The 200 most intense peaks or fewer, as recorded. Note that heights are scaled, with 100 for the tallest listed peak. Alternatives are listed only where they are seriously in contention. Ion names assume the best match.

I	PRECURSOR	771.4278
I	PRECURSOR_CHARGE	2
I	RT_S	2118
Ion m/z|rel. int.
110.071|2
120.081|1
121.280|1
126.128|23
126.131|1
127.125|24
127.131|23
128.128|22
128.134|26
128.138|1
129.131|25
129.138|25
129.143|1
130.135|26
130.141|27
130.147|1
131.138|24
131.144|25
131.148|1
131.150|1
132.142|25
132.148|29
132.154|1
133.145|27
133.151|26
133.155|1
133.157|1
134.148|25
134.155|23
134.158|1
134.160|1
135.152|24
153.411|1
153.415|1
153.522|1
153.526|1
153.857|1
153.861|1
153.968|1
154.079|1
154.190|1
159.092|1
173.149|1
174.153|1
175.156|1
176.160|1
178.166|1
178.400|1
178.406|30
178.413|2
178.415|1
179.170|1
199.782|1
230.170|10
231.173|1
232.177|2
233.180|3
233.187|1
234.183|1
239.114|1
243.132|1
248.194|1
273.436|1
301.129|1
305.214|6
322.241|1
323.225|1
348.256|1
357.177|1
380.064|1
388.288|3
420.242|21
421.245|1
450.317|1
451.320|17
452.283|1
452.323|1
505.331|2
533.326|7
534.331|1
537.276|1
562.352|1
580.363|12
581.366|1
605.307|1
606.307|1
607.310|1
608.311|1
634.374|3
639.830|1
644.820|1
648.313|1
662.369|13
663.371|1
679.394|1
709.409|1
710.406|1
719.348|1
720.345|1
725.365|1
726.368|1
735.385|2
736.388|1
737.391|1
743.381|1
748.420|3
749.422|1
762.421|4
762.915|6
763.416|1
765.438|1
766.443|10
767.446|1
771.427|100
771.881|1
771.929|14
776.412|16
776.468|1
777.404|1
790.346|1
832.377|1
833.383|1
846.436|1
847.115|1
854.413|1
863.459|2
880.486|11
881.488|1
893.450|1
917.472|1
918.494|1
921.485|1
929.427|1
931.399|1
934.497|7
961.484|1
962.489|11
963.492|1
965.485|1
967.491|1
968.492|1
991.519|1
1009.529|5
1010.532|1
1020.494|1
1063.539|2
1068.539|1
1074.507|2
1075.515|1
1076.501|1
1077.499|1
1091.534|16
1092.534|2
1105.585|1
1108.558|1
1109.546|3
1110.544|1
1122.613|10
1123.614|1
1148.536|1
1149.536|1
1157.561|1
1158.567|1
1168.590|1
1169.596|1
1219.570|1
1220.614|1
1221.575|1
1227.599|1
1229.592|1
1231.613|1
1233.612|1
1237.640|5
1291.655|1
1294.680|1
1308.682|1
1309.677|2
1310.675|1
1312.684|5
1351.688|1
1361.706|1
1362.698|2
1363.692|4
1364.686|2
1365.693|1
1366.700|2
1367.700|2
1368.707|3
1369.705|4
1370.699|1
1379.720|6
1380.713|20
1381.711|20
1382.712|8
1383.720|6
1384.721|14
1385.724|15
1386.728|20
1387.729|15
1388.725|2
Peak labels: 451.320 (y1 +K[+304.2071]); 580.363 (y2 +E); 766.443 (y3 +W); 880.486 (y4 +N); 1009.529 (y5 +E); 1122.613 (y6 +L); 420.242 (b1 +[+304.2071]-D); 533.326 (b2 +L); 662.369 (b3 +E); 776.412 (b4 +N); 962.489 (b5 +W); 1091.534 (b6 +E); 562.352 (y2-H2O); 863.459 (y4-NH3); 991.519 (y5-H2O); 1105.585 (y6-NH3); 1074.507 (b6-NH3); 505.331 (a2); 634.374 (a3); 748.420 (a4); 934.497 (a5); 1063.539 (a6); 762.421 (parent-H2O 2+); 762.915 (parent-NH3 2+); 771.427 (parent 2+); 243.132 (internal LE); 301.129 (internal NW); 357.177 (internal LEN); 159.092 (Imm-W); 305.214 (intact tag); 126.128 (reporter); 126.131 (reporter); 127.125 (reporter); 127.131 (reporter); 128.128 (reporter); 128.134 (reporter); 128.138 (reporter); 129.131 (reporter); 129.138 (reporter); 129.143 (reporter); 130.135 (reporter); 130.141 (reporter); 130.147 (reporter); 131.138 (reporter); 131.144 (reporter); 131.148 (reporter); 131.150 (reporter); 132.142 (reporter); 132.148 (reporter); 132.154 (reporter); 133.145 (reporter); 133.151 (reporter); 133.155 (reporter); 133.157 (reporter); 134.148 (reporter); 134.155 (reporter); 134.158 (reporter); 134.160 (reporter); 135.152 (reporter); 421.245 (b1 M+1); 452.323 (y1 M+1); 534.331 (b2 M+1); 581.366 (y2 M+1); 663.371 (b3 M+1); 749.422 (a4 M+1); 763.416 (parent-NH3 2+ M+1); 767.446 (y3 M+1); 771.929 (parent 2+ M+1); 881.488 (y4 M+1); 963.492 (b5 M+1); 1010.532 (y5 M+1); 1075.515 (b6-NH3 M+1); 1092.534 (b6 M+1); 1123.614 (y6 M+1)
Top candidate: [+304.2071]-DLENWEK[+304.2071]
ID confidence: secure
Lower-ranked matches: none close
Elemental formula: C57[13C]14H110N12[15N]4O21
Error: +1.8 ppm
Bond coverage: 6 of 6
Source protein: RNA polymerase II-associated protein 3 (RPAP3, Q9H6T3)
Position in protein: 27-33
Species: Homo sapiens
Order taken from the database: none

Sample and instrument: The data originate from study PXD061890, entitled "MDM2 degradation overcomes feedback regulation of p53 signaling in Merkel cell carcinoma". The sample material stems from Homo sapiens. Proteolysis was carried out with trypsin. Instrument: Orbitrap Fusion Lumos (fragmentation by HCD).